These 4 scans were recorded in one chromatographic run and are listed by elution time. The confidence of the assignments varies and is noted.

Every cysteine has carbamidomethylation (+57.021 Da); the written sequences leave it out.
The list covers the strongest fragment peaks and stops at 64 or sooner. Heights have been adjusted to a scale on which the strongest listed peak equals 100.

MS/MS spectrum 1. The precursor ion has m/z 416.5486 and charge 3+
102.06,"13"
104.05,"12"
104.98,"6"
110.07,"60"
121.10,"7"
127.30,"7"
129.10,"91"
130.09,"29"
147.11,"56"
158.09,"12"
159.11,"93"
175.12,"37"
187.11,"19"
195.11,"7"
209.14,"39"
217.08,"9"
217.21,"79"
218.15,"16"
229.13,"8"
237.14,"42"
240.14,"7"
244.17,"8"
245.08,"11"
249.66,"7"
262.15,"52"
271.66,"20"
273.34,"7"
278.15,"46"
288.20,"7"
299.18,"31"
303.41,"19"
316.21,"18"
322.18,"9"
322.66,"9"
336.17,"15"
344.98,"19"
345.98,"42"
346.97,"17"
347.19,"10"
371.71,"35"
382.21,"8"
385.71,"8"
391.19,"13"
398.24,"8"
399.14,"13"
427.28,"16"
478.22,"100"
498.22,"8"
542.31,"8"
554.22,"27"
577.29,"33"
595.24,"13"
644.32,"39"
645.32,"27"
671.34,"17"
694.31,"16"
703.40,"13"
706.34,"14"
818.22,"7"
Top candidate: no peptide assigned

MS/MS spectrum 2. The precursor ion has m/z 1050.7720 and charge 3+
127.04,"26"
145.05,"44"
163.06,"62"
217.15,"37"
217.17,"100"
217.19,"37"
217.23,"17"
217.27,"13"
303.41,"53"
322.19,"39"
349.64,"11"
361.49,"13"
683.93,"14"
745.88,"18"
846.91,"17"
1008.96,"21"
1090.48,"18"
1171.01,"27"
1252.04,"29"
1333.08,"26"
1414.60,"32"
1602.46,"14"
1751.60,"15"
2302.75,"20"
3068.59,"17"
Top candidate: unassigned

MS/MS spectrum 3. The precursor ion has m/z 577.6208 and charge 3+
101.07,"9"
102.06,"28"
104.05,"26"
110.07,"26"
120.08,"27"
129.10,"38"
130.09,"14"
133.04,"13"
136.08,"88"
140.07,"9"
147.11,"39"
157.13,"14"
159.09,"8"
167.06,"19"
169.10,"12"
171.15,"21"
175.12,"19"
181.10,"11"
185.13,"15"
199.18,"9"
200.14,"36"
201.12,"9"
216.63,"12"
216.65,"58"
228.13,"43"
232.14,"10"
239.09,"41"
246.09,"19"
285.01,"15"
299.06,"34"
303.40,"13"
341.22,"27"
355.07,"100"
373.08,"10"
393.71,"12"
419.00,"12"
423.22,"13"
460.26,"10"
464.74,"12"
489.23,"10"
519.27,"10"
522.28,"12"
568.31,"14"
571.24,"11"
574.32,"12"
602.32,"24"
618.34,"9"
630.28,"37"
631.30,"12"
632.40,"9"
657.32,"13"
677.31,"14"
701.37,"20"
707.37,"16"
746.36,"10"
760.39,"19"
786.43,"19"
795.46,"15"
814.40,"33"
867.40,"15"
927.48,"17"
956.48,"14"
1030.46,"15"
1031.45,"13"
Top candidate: KSSGEIVYCGQVFEK, probability 90%
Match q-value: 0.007 | From protein: Large ribosomal subunit protein eL20 (RPL18A, Q02543)
Ion assignments:
101.07: imm. Q
102.06: imm. E
120.08: imm. F
129.10: y1-H2O
130.09: y1-NH3
133.04: imm. C(cam)
136.08: imm. Y
147.11: y1
423.22: y3
489.23: b5
574.32: a6
602.32: b6
701.37: b7
707.37: y6
867.40: y7
1030.46: y8

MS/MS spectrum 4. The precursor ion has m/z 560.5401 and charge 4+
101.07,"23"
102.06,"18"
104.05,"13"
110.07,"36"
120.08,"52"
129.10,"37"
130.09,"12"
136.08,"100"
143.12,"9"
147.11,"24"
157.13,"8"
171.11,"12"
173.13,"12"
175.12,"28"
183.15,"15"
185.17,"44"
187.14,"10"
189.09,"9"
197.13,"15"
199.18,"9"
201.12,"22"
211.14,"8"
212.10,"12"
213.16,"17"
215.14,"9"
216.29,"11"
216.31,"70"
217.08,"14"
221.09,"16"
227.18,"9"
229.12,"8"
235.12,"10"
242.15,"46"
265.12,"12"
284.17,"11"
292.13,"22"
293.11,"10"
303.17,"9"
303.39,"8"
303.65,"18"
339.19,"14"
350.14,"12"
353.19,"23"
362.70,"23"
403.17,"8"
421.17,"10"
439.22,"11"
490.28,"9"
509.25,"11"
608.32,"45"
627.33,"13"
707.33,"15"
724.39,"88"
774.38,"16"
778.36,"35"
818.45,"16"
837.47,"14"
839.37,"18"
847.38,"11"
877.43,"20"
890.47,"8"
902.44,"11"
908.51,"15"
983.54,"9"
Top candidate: no reliable match

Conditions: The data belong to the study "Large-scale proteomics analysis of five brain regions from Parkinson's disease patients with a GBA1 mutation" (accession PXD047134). Sample source (organism): Homo sapiens. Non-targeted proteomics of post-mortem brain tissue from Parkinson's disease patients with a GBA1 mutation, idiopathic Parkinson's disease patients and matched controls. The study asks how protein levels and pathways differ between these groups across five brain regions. Sample conditions: material: brain tissue; clinical group: idiopathic Parkinson's disease. Enzyme used for proteolysis: trypsin. Fragmentation by HCD; spectra measured on Q Exactive HF.